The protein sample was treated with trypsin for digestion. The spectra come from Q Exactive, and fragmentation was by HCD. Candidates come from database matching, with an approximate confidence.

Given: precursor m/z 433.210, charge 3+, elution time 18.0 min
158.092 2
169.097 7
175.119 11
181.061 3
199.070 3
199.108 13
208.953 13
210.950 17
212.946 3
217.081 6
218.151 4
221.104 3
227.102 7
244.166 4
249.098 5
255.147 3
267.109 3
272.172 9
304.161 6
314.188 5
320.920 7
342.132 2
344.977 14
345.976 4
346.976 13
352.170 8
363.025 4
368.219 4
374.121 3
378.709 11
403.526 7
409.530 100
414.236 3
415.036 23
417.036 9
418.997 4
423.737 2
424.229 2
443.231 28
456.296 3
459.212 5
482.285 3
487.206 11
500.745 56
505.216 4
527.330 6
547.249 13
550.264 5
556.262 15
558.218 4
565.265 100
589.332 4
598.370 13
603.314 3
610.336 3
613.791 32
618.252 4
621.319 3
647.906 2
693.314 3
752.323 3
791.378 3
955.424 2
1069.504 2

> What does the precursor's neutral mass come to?
The value is 1296.608 Da, the product of (m/z − 1.00728) and 3.

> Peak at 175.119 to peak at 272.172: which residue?
The step is 97.053; proline (P) has residue mass 97.053 and matches it.

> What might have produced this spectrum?
APEDEEQARPR
Match probability: 0.99

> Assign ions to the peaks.
y1-NH3 (158.09) | b2 (169.10) | y1 (175.12) | internal PE-CO (199.11) | internal PE (227.10) | y2-NH3 (255.15) | y2 (272.17) | y5^2 (314.19) | internal PED (342.13) | internal EDE (374.12) | y6^2 (378.71) | y10^3 (409.53) | y7^2 (443.23) | y4-NH3 (482.29) | y8^2 (500.75) | b9-NH3^2 (505.22) | y9-H2O^2 (556.26) | y9^2 (565.27) | y5-NH3 (610.34) | y10^2 (613.79)